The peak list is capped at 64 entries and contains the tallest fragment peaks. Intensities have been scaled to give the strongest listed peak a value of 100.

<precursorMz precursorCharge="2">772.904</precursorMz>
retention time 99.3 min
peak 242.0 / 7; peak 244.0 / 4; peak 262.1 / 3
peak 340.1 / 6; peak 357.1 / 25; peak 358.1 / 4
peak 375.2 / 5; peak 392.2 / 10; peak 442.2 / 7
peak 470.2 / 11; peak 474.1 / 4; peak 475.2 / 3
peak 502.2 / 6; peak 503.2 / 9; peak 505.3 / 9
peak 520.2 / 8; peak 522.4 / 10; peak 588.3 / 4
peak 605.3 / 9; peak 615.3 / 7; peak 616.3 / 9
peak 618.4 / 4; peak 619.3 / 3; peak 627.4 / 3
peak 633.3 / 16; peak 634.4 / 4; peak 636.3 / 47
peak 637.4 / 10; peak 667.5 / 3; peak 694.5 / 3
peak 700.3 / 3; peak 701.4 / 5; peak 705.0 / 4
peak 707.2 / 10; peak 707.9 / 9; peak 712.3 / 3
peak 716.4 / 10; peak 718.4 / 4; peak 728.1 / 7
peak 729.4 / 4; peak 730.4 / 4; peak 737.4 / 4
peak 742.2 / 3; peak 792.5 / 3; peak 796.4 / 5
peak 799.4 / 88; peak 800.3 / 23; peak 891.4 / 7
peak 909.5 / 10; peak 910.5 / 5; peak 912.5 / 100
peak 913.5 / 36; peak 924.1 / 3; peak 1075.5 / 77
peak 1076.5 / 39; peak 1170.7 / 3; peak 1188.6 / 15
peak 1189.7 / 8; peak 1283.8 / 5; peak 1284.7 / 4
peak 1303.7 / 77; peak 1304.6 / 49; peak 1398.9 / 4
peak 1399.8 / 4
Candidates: {"IQDLYLYNFLDK": "99%"}
Modified residues: none; Theoretical neutral mass: 1543.7922 Da; Intensity explained: 85%; From protein: Uncharacterized protein (mhp351, Q600V3); Protein positions: 293-304; Residues whose order the peaks leave open: D11-K12
Annotation: y(7) = 912.5 | y(6) = 799.4 | y(8) = 1075.5 | y(10) = 1303.7 | y(10) 13C = 1304.6 | y(5) = 636.3 | y(8) 13C = 1076.5 | y(7) 13C = 913.5 | b(3) = 357.1 | y(6) 13C = 800.3 | b(5) = 633.3 | y(9) = 1188.6 | b(4) = 470.2 | b(7) = 909.5 | y(11)++ = 716.4 | y(5) 13C = 637.4 | y(4) = 522.4 | y(11)-H2O++ or y(11)-NH3++ = 707.9 | y(4)-NH3 = 505.3 | a(5) = 605.3 | b(5)-NH3 = 616.3 | y(9) 13C = 1189.7 | b(2) = 242.0 | b(5)-H2O = 615.3 | a(4) = 442.2 | b(7)-H2O = 891.4 | b(3)-NH3 = 340.1 | b(10) = 1283.8 | b(7) 13C = 910.5 | y(3) = 375.2 | a(6) = 718.4 | y(5)-H2O = 618.4 | b(5) 13C = 634.4 | b(10) 13C = 1284.7 | b(3) 13C = 358.1 | y(2) = 262.1

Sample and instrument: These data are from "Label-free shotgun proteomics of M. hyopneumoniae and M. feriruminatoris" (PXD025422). Species in the dataset: Mesomycoplasma hyopneumoniae 232 and Mycoplasma feriruminatoris. Sample conditions: strain: 232; material: cells; medium: Hayflick medium without glucose with 0.5% sodium pyruvate; time: 48 h growth. The peptides come from proteins digested with trypsin. MS2 spectra: CID, acquired on LTQ Orbitrap Velos. The fragment scans are low resolution (about ±0.5 m/z).